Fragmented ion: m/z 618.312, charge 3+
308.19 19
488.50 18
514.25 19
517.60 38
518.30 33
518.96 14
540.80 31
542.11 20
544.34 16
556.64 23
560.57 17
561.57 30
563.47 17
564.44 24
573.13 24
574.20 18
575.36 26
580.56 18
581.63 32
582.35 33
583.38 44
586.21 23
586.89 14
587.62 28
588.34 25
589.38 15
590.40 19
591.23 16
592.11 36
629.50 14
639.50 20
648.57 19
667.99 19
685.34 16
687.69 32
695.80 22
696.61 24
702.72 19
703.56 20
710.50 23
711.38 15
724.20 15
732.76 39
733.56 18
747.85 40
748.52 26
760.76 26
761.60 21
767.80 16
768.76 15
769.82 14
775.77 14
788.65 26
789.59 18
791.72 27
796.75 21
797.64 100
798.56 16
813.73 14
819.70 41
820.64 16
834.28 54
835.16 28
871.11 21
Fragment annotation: no assignments
What it could be: no confident match

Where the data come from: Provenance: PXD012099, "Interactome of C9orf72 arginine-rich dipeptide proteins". The analysed material came from Drosophila melanogaster. Experimental condition: material: brain (adult neurons); genotype: elavGS-driven polyPR (90-100 repeats) with GSTAP tag; treatment: bait: polyPR; extract: tandem affinity purification (GSTAP). Cleavage enzyme: trypsin. Fragmentation: CID; instrument: LTQ Orbitrap Velos. Fragment tolerance: 0.5 m/z.